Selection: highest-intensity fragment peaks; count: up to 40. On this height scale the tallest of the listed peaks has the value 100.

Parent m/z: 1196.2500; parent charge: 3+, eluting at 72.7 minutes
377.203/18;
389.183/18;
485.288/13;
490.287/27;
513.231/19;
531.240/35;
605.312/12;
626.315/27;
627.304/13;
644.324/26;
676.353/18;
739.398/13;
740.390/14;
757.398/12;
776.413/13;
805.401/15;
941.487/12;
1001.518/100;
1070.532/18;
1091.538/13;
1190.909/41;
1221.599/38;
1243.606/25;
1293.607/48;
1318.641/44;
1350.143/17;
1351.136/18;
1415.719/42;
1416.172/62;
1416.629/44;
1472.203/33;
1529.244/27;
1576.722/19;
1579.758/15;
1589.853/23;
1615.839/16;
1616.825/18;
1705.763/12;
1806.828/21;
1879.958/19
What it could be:
1. DISNTLIMLADKHAKETEEESETPVEADLTEK	very high, 99%
Modified residues: none
Calculated monoisotopic mass: 3585.7244 Da
Matched intensity: 56%
Bonds covered: 16 of 31
Protein's organism: Mus musculus
Ion assignments:
mz,ion
377.20,y3
490.29,y4
513.23,b5-H2O
531.24,b5
605.31,y5
626.32,b6-H2O
627.30,b6-NH3
644.32,b6
676.35,y6
739.40,b7-H2O
740.39,b7-NH3
757.40,b7
805.40,y7
941.49,b17²⁺
1001.52,b9
1070.53,b19²⁺
1293.61,b23²⁺
1318.64,y12
1350.14,y24²⁺
1472.20,y26²⁺
1576.72,y14
1705.76,y15
1806.83,y16

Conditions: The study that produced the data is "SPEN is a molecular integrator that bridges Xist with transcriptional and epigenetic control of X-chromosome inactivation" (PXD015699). Biological source: Mus musculus. Digestion of the proteins employed trypsin. MS/MS on Q Exactive HF-X, fragmentation by HCD.